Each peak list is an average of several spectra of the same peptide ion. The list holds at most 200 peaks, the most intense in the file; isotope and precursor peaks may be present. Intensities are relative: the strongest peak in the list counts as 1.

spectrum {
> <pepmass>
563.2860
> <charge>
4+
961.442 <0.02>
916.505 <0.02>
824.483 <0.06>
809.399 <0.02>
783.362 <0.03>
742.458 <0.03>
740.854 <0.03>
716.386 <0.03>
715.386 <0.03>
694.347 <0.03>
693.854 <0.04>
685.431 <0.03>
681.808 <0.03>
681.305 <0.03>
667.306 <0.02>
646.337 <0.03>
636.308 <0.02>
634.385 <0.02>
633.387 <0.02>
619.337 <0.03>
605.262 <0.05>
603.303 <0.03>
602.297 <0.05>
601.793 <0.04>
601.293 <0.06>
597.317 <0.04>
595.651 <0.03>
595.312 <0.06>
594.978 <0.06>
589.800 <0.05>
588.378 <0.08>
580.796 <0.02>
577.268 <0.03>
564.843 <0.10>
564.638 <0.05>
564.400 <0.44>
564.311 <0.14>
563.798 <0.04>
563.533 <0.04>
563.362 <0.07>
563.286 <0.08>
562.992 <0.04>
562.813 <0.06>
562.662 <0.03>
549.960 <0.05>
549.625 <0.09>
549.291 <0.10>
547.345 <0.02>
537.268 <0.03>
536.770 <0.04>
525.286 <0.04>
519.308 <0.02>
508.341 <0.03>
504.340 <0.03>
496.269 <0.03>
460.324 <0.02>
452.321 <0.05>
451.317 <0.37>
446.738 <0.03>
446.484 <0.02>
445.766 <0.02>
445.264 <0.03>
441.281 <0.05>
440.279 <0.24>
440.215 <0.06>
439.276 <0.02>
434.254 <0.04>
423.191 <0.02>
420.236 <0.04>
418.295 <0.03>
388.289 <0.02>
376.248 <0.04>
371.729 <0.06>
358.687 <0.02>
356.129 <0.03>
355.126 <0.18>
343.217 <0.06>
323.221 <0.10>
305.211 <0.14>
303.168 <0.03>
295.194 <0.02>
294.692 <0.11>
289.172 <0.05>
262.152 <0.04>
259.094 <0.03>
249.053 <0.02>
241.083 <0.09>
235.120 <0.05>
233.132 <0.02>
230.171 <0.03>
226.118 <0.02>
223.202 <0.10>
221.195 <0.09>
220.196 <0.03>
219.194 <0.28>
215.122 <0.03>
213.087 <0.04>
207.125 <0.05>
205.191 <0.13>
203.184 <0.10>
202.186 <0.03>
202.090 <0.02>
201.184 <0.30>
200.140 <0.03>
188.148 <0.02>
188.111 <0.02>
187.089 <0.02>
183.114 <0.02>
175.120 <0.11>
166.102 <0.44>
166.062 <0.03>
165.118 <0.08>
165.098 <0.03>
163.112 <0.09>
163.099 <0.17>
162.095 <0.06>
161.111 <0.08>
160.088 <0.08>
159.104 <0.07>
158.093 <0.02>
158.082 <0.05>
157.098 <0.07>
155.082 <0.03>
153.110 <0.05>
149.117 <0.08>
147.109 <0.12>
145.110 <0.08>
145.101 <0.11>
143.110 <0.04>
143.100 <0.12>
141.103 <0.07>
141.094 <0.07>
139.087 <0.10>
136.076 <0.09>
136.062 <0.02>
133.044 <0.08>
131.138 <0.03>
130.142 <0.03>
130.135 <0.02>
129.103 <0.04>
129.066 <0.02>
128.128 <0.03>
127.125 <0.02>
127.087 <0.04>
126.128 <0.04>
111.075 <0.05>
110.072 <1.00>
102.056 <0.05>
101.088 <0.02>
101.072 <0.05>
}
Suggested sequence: (+304.21)-Q(-17.03)ENIHYEC(+57.02)FGPHK(+304.21)
Confidence: 99%
Not ruled out: nothing close
Modifications: an iTRAQ 8-plex tag on the N-terminus, cyclisation to pyroglutamate on Q1, carbamidomethylation on C8 and an iTRAQ 8-plex tag on K13
Molecular formula: C87[13C]14H148N26[15N]2O28S
Calculated monoisotopic mass: 2249.1149 Da
Protein match: Flavohemoprotein (hmp, P24232)
Position in protein: 382-394
Residues the ladder does not order: Q1-Y6
Peak labels: y1 = 451.317, y2 = 588.378, y2^2+ = 294.692, y3 = 685.431, y3^2+ = 343.217, y4 = 742.458, y4^2+ = 371.729, y5^2+ = 445.264, y6^2+ = 525.286, y7^2+ = 589.800, b6^2+ = 536.770, b7^2+ = 601.293, b8^2+ = 681.305, b10^2+ = 783.362, y7-H2O^2+ = 580.796, p^4+ = 563.286, imm E = 102.056, imm H = 110.072, imm C(cam) = 133.044, imm Y = 136.076, whole tag = 305.211, imm H isotope = 111.075, y2^2+ isotope = 295.194, y5^2+ isotope = 445.766, y1 isotope = 452.321, b6^2+ isotope = 537.268, p^4+ isotope = 563.533, b7^2+ isotope = 601.793, b7^2+ 2nd isotope = 602.297, b8^2+ isotope = 681.808

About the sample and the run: The sample derives from Escherichia coli. Precursor fragmentation: HCD.